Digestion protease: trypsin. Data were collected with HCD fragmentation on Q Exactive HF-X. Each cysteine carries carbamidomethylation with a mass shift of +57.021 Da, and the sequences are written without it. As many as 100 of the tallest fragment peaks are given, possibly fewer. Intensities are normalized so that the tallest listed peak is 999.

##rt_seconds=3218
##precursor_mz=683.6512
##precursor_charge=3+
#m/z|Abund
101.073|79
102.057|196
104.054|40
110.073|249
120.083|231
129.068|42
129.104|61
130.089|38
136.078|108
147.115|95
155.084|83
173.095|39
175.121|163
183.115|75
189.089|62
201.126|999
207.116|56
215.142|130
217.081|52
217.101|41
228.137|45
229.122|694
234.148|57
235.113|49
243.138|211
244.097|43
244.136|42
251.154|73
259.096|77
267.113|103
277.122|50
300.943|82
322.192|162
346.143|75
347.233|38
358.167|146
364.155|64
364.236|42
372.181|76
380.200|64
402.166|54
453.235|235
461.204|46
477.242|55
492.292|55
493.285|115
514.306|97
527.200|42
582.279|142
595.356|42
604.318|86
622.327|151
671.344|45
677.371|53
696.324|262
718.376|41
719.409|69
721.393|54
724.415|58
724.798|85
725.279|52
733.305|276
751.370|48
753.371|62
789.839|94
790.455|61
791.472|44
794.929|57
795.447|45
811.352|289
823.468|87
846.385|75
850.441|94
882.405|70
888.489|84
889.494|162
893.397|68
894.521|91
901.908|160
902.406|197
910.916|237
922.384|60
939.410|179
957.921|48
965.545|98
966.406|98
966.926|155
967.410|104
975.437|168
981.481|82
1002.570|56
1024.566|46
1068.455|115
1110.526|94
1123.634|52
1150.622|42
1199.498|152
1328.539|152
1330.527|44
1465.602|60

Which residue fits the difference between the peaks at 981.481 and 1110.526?
The difference is 129.045, which corresponds to glutamate (E), residue mass 129.043.

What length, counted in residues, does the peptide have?
Peptide length = 16 residues.

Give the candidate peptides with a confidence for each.
VEELLHEMEQDNEMFR - very high, 99%

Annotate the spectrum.
101.073  immonium Q
102.057  immonium E
104.054  immonium M
110.073  immonium H
120.083  immonium F
175.121  y1
201.126  a2
215.142  internal EL-CO
229.122  b2
243.138  internal EL
244.097  internal QD
251.154  internal LH
259.096  internal EE
267.113  internal HE
322.192  y2
358.167  b3
372.181  internal EEL
380.200  internal LHE
453.235  y3
461.204  y7-H2O²⁺
493.285  internal ELLH
527.200  internal HEME
582.279  y4
696.324  y5
721.393  b6
724.798  y11-NH3²⁺
733.305  y11²⁺
811.352  y6
846.385  y13²⁺
850.441  b7
901.908  y14-H2O²⁺
902.406  y14-NH3²⁺
910.916  y14²⁺
922.384  y7-NH3
939.410  y7
966.926  y15-NH3²⁺
975.437  y15²⁺
981.481  b8
1068.455  y8
1110.526  b9
1199.498  y9
1328.539  y10
1465.602  y11